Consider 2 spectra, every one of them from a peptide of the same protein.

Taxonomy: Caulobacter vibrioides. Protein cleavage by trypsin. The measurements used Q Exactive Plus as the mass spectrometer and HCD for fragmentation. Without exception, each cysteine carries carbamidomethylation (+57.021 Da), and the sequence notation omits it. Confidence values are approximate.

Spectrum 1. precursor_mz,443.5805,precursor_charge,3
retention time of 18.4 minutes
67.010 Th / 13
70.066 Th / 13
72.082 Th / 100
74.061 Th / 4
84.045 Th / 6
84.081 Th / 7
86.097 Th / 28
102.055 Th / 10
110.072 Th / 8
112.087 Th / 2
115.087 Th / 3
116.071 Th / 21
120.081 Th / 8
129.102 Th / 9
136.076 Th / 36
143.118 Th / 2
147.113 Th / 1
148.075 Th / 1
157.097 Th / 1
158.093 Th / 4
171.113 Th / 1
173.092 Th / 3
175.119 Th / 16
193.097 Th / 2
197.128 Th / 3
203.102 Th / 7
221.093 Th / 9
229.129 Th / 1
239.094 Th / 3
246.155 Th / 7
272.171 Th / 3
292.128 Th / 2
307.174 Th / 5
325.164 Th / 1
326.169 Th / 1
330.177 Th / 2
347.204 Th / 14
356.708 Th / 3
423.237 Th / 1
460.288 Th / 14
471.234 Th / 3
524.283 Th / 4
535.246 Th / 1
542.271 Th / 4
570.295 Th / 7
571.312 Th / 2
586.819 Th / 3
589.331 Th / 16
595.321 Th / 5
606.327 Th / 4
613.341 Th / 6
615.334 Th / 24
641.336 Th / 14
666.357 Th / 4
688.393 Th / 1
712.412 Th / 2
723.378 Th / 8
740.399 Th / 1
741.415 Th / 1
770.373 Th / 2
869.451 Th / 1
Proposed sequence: VGGRAEAVELTAR
Certainty: 0.99
What each peak is:
| m/z | ion |
|---|---|
| 72.08 | immonium V |
| 86.10 | immonium L/I |
| 615.33 | y12++ |
| 175.12 | y1 |
| 589.33 | y5 |
| 460.29 | y4 |
| 641.34 | b7 |
| 347.20 | y3 |
| 102.06 | immonium E |
| 129.10 | a2 |
| 723.38 | b8-NH3 |
| 246.16 | y2 |
| 570.30 | b6 |
| 84.05 | immonium E-H2O |
| 613.34 | a7 |
| 74.06 | immonium T |
| 158.09 | y1-NH3 |
| 606.33 | y12-H2O++ |
| 586.82 | y11++ |
| 173.09 | internal TA |
| 712.41 | a8 |
| 330.18 | y3-NH3 |
| 112.09 | immonium R-NH3 |
| 571.31 | y5-H2O |
| 143.12 | internal AV-CO |
| 869.45 | b9 |
| 688.39 | y6 |
| 229.13 | y2-NH3 |
| 157.10 | b2 |
| 741.42 | y7-H2O |
| 740.40 | b8 |
| 171.11 | internal AV |

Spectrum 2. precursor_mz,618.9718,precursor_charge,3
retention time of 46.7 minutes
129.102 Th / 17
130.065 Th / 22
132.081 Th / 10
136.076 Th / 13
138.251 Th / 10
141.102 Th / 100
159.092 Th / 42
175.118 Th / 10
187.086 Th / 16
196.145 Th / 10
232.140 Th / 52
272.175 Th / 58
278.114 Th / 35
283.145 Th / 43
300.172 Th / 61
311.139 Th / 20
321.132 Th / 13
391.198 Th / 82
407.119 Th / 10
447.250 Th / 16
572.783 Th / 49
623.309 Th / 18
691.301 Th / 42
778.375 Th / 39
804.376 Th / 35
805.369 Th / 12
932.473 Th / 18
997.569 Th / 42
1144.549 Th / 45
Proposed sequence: LWFYTPDKLSQEDGR
Certainty: 0.99
What each peak is:
| m/z | ion |
|---|---|
| 300.17 | b2 |
| 272.18 | a2 |
| 232.14 | y2 |
| 572.78 | y10++ |
| 1144.55 | y10 |
| 283.15 | internal FY-CO |
| 159.09 | immonium W |
| 691.30 | y6 |
| 778.38 | y13++ |
| 804.38 | y7 |
| 311.14 | internal FY |
| 932.47 | y8 |
| 623.31 | y11++ |
| 136.08 | immonium Y |
| 175.12 | y1 |

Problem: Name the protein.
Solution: Glutathione synthetase (gshB, Q9ABS9).

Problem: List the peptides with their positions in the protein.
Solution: LWFYTPDKLSQEDGR (36-50), VGGRAEAVELTAR (238-250).

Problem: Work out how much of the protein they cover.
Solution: Sequence coverage: 28/317 residues, 9%.